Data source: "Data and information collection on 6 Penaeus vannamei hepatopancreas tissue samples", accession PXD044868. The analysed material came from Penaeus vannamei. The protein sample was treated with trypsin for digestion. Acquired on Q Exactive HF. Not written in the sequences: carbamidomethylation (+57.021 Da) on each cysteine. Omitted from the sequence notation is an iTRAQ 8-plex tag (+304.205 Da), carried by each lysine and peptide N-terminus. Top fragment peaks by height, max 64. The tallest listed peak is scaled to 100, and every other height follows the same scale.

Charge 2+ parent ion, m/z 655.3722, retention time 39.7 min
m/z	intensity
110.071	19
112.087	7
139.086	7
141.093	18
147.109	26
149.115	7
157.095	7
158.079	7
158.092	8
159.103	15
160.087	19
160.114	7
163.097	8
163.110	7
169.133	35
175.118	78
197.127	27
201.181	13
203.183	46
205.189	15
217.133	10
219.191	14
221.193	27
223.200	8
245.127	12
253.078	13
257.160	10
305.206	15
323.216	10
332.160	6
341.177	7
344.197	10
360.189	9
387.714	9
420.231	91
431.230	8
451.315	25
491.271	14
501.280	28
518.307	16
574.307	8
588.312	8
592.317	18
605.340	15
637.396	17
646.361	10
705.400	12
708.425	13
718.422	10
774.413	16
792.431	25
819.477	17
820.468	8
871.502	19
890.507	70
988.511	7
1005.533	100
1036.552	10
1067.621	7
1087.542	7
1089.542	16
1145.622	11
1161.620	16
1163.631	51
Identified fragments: 175.118 is y1 +R, 518.307 is y4 +PFV, 605.340 is y5 +S, 718.422 is y6 +L, 819.477 is y7 +T, 890.507 is y8 +A, 491.271 is b2 +DA, 592.317 is b3 +T, 705.400 is b4 +L, 792.431 is b5 +S, 1036.552 is b7 +PF, 158.092 is y1-NH3, 257.160 is y2-NH3, 501.280 is y4-NH3, 588.312 is y5-NH3, 574.307 is b3-H2O, 646.361 is precursor-H2O++, 332.160 is int. SPF, 344.197 is int. PFV, 431.230 is int. SPFV, 112.087 is imm(R-NH3)
Peptide: DATLSPFVR (0.99)
Modifications: only the fixed ones | Molecular formula: C52[13C]7H96N15[15N]O17 | Monoisotopic mass: 1308.7345 Da | Bond coverage: 7 of 8 | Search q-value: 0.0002 | Protein: Putative chondroadherin-like protein (C7M84_004348, A0A423TKQ5) | Peptide ends: one end was not made by the enzyme